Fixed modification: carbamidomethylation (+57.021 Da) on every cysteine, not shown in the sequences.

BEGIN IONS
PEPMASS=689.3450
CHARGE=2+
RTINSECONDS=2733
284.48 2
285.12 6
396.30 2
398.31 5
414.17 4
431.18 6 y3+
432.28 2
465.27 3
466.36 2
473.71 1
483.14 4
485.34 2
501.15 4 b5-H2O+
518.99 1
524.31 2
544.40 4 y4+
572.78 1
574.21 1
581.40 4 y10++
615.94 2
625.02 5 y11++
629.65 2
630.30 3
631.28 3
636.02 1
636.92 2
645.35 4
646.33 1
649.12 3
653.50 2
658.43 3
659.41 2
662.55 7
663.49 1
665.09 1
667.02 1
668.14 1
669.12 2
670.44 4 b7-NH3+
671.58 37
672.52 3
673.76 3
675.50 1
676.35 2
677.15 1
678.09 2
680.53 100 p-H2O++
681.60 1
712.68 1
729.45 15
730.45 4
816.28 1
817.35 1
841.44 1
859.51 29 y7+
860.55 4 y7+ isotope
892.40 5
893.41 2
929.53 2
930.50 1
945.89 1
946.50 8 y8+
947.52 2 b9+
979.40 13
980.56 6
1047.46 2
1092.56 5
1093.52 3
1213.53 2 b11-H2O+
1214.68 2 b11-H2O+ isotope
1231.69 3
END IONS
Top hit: ESNTSPAFIFHK
Probability correct: 99%
Mods: none
Chemical formula: C63H92N16O19
Theoretical neutral mass: 1376.6725 Da
Share of listed intensity explained: 47%
Bond coverage: 6 of 11
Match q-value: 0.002
Measured neutral mass: 1376.675 Da
Order not shown by the fragments: N3-T4, P6-F8, F10-K12

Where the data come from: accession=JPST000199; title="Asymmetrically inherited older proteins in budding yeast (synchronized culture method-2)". Taxonomy: Saccharomyces cerevisiae. Experimental condition: run type: fraction series; material: mother cells; time: one synchronized cell cycle from virgin G1 cells; fraction: 16. The digestion used trypsin. Which instrument? LTQ Orbitrap. Fragment m/z values are accurate only to about 0.5.